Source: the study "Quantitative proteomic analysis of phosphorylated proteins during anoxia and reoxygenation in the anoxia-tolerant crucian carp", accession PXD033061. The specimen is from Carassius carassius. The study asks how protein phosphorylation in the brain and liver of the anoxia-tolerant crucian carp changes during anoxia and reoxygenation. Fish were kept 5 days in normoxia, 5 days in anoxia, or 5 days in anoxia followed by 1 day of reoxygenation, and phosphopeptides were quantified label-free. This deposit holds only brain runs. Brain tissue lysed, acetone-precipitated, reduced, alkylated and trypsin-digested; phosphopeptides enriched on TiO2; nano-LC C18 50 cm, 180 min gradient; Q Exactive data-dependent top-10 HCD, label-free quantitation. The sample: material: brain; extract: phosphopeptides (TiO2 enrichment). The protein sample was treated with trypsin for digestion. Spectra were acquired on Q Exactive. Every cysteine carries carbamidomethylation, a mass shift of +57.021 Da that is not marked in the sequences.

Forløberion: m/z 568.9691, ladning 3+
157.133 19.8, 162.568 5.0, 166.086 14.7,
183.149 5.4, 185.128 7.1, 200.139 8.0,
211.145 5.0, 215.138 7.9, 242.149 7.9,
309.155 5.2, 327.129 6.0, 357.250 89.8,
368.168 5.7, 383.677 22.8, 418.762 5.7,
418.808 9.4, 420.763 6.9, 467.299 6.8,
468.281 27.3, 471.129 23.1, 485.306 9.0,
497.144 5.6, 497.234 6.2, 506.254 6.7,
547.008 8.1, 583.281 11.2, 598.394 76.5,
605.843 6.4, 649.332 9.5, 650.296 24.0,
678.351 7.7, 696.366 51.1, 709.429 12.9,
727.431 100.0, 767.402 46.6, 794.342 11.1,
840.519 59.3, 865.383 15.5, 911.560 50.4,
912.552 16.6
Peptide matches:
  AKT[Phospho]QDGIALEIQPLK (prob. 99%)
Precursor mass error: -0.3 ppm | Intensity explained: 76% | Backbone bonds with an ion: 7 of 14 | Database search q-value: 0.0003 | Stretches of unproven order: A1-K2, T3-I7, P13-K15
Explained peaks:
internal IA-CO 157.133
internal PL-CO 183.149
internal IA 185.128
b2 200.139
internal PL 211.145
internal IQ 242.149
y3 357.250
y7²⁺ 420.763
y4-H2O 467.299
y4-NH3 468.281
y4 485.306
b6-H3PO4 583.281
y5 598.394
b7-H3PO4 696.366
y6-H2O 709.429
y6 727.431
b8-H3PO4 767.402
b7 794.342
y7 840.519
b8 865.383
y8 911.560